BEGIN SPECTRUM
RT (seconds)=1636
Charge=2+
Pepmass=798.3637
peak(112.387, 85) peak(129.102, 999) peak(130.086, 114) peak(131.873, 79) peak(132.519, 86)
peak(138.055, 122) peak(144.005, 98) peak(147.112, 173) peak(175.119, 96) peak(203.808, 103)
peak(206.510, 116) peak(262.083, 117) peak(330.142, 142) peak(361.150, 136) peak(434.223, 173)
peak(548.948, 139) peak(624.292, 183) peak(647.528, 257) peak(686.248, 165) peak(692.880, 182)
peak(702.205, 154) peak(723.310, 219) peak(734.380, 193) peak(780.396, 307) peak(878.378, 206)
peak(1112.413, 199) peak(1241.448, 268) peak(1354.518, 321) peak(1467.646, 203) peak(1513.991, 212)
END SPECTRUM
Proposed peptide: KLIEDC(cam)NSSDDTAK
Probability: 0.99
Formula: C63H106N18O28S | Theoretical neutral mass: 1594.7145 Da | Cleavages seen: 7 of 13 | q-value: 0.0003
Ions assigned:
- 129.10: y1-18
- 130.09: y1-17
- 147.11: y1
- 434.22: y4
- 723.31: y7
- 1112.41: y10
- 1241.45: y11
- 1354.52: y12
- 1467.65: y13

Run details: The sample was obtained from Mytilus edulis. The sample: material: digestive gland mitochondria; extract: phosphoprotein enrichment; treatment: hypoxia-reoxygenation (10 min anoxia, 15 min reoxygenation). The protease used was trypsin. Source instrument: Q Exactive.